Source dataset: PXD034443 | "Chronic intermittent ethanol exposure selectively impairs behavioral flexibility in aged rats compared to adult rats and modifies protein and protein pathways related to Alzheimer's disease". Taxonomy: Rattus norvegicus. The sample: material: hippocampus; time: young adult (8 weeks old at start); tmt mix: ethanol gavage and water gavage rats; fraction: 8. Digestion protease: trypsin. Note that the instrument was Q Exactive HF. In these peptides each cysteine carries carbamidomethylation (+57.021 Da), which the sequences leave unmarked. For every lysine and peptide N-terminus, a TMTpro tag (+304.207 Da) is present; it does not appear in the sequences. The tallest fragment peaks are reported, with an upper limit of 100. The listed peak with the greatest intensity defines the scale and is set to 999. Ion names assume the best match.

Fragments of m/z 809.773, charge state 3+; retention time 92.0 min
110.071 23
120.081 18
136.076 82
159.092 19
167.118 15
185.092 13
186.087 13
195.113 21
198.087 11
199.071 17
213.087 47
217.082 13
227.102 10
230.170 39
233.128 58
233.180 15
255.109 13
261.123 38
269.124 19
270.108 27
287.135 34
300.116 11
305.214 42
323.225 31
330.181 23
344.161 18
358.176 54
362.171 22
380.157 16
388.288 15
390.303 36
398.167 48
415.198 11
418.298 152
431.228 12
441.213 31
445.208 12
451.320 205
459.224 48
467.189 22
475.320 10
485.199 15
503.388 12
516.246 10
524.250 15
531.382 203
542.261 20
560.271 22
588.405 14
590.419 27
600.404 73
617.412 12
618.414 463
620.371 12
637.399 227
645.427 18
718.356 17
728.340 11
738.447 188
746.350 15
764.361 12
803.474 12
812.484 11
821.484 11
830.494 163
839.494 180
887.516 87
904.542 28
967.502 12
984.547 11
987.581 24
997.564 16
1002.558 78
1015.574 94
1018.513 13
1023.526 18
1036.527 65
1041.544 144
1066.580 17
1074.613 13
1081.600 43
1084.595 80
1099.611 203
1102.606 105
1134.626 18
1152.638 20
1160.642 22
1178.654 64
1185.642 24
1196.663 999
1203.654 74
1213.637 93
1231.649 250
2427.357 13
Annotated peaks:
* 451.32 = y1
* 637.40 = y2
* 738.45 = y3
* 839.49 = y4
* 1002.56 = y5
* 1099.61 = y6
* 1196.66 = y7
* 418.30 = b1
* 531.38 = b2
* 618.41 = b3
* 830.49 = b5
* 887.52 = b6
* 1015.57 = b7
* 1102.61 = b8
* 1231.65 = b9
* 620.37 = y2-NH3
* 821.48 = y4-H2O
* 984.55 = y5-H2O
* 1081.60 = y6-H2O
* 1178.65 = y7-H2O
* 600.40 = b3-H2O
* 812.48 = b5-H2O
* 997.56 = b7-H2O
* 1084.60 = b8-H2O
* 1213.64 = b9-H2O
* 390.30 = a1
* 503.39 = a2
* 590.42 = a3
* 987.58 = a7
* 1074.61 = a8
* 1203.65 = a9
* 167.12 = internal PP-CO
* 185.09 = internal SP
* 186.09 = internal GQ
* 195.11 = internal PP
* 199.07 = internal SE-H2O
* 213.09 = internal PD
* 217.08 = internal SE
* 227.10 = internal EP
* 233.13 = internal PY-CO
* 261.12 = internal PY
* 270.11 = internal PDG
* 300.12 = internal SPD
* 344.16 = internal PYT-H2O
* 358.18 = internal PPY
* 362.17 = internal PYT
* 398.17 = internal PDGQ
* 459.22 = internal PPYT
* 485.20 = internal PDGQS
* 560.27 = internal PPYTT
* 746.35 = internal PPYTTW
* 136.08 = Y immonium
* 159.09 = W immonium
* 305.21 = cleaved tag
Hits:
1) LLSPDGQSEPPYTTWK (prob. 0.99)
Modifications: only the fixed ones
Elemental formula: C99[13C]14H173N21[15N]4O33
Theoretical neutral mass: 2426.2979 Da
Matched intensity: 85%
Bond coverage: 14 of 15
Protein: Nocturnin (Noct, Q9ET55)
Observed mass: 2426.297 Da